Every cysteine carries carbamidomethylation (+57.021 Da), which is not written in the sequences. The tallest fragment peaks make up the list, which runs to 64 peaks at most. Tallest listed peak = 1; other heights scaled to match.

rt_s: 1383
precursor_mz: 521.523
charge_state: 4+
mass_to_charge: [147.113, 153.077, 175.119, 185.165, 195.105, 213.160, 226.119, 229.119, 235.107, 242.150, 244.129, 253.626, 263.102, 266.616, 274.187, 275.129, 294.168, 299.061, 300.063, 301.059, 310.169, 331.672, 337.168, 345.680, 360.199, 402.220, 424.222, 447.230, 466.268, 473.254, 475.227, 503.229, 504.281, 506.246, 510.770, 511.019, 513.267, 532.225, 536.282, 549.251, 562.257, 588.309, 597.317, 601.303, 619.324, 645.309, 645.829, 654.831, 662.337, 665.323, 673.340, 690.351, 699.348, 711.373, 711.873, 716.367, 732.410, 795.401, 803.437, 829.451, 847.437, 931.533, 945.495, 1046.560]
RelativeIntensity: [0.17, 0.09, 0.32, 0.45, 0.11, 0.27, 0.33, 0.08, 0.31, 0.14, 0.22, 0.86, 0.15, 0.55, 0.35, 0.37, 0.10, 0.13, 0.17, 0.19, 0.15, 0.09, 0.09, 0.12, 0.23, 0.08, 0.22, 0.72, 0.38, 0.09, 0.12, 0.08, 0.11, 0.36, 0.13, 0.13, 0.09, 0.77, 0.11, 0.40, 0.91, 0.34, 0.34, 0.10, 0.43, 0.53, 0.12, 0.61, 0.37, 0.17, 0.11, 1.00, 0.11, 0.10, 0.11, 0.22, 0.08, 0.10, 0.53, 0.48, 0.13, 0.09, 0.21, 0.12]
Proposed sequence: [Carbamyl]-HRPDLIDFDKLKDSNAR
Est. probability: 0.99
PTMs: carbamylation on the N-terminus
Chemical formula: C89H143N29O29
Theoretical neutral mass: 2082.0607 Da
Bond coverage: 12 of 16
Organism: Homo sapiens
Neutral mass: 2082.063 Da
Order not shown by the fragments: H1-D4, N15-A16
Ions assigned:
a(1)	153.077
y(1)	175.119
internal-DL	229.119
internal-DF-CO	235.107
internal-DK	244.129
internal-DF	263.102
b(4)-NH3++	266.616
b(4)++	275.129
b(5)++	331.672
y(6)++	345.680
y(3)	360.199
y(7)++	402.220
y(4)	447.230
y(8)++	466.268
internal-FDKL	504.281
b(4)-NH3	532.225
b(4)	549.251
y(5)	562.257
y(10)-H2O++	588.309
y(10)++	597.317
b(5)-NH3	645.309
y(11)-H2O++	645.829
y(11)++	654.831
b(5)	662.337
y(6)	690.351
y(12)++	711.373
y(12)++ isotope	711.873
y(7)	803.437
y(8)	931.533
y(9)	1046.560

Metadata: The biological source of the sample is Homo sapiens. Sample details: material: lung tissue; clinical group: adjacent non-tumor lung; method: label-free LC-MS/MS, Q Exactive, basic reversed-phase fractionation; fraction: bRPLC fraction 08. Digested with trypsin. Fragmented using HCD.